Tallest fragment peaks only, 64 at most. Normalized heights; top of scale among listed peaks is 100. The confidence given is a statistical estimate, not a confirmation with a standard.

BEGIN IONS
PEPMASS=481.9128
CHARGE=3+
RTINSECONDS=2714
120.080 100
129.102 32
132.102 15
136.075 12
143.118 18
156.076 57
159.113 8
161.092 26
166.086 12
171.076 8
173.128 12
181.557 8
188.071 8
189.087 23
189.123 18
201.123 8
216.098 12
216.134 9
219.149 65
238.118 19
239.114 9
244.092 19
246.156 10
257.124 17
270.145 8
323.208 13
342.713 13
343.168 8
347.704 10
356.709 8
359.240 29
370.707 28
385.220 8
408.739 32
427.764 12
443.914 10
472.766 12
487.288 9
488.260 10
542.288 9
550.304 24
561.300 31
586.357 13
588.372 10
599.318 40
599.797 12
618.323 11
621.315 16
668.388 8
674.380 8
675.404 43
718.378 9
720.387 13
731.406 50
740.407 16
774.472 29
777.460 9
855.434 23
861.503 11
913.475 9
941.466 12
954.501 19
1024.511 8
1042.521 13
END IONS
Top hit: FVNEVDVREVTH, 0.90
Monoisotopic mass: 1442.7154 Da
Source protein: Disks large homolog 4 (DLG4, P78352)
Measured neutral mass: 1442.717 Da
Order not shown by the fragments: F1-E4, V7-V10
Peak assignments: 120.080 is immonium F; 156.076 is y1; 219.149 is a2; 239.114 is y2-18; 257.124 is y2; 370.707 is y6(2+); 385.220 is internal VRE; 740.407 is y6; 855.434 is y7; 954.501 is y8

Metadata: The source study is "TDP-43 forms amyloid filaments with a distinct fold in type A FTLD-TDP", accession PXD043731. Sample from Homo sapiens. The digesting enzyme was chymotrypsin. Acquired on Orbitrap Eclipse with HCD.